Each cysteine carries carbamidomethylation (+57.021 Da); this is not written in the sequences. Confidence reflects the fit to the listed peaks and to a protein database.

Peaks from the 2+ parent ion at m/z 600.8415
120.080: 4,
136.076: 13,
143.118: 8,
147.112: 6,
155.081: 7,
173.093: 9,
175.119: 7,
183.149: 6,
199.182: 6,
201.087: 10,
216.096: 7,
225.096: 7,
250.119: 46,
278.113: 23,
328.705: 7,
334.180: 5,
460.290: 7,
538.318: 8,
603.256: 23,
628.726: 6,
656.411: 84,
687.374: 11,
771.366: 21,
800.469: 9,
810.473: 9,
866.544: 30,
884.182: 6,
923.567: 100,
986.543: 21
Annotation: 175.119 y1, 460.290 y4, 656.411 y6, 328.705 y6(2+), 866.544 y8, 923.567 y9, 278.113 b2, 250.119 a2, 155.081 internal GP, 136.076 immonium Y
Sequence: NYGPIPVALTR
Chance of being right: 98%
Next best: n/a
PTMs: none; Precursor error: +1.8 ppm; Observed mass: 1199.668 Da

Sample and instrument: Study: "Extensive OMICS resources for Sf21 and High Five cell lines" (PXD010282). The study covers Spodoptera frugiperda and Trichoplusia ni. Sample conditions: strain: High Five; material: cells; extract: tryptic peptides, high pH reversed-phase prefractionated; method: MaxQuant Andromeda peak list, HCD FTMS. Protein cleavage by trypsin. Fragment m/z values are singly charged equivalents where a charge could be assigned, and as recorded otherwise.